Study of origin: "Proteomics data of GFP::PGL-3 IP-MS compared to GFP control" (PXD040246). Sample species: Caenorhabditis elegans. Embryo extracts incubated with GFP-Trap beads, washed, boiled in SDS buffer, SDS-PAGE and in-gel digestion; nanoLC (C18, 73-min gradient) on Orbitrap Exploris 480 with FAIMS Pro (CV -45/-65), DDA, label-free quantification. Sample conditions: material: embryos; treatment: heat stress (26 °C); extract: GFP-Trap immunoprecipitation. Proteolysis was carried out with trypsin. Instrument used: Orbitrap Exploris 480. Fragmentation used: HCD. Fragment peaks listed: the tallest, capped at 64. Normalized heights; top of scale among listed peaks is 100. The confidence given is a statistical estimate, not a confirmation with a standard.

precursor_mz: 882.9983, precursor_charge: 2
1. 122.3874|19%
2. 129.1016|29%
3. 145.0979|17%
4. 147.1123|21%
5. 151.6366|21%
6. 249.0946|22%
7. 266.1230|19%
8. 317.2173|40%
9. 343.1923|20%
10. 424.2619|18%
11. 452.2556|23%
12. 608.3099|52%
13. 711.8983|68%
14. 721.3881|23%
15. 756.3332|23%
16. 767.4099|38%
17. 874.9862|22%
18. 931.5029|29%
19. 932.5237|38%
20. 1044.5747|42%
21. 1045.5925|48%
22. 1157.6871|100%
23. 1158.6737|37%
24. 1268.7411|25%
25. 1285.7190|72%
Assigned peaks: 147.11 y1 +K | 317.22 y3 +GI | 931.50 y9 | 1044.57 y10 +I | 1157.69 y11 +L | 1285.72 y12 +Q | 711.90 y13^2 +H | 343.19 b3 +TLQ | 608.31 b5 +HQ | 721.39 b6 +L | 129.10 y1-H2O | 767.41 y14-NH3^2 | 266.12 internal QH
Leading candidate: TLQHQLIELETAAGIK (prob. 0.90)
PTMs: none
Theoretical neutral mass: 1763.9781 Da
Mass error: +2.2 ppm
Matched intensity: 64%
Backbone bonds with an ion: 7 of 15
Protein match: Methionine--tRNA ligase, cytoplasmic (mars-1, Q20970)
Protein's organism: Caenorhabditis elegans
Residues whose order the peaks leave open: T1-Q3, E8-A13, G14-I15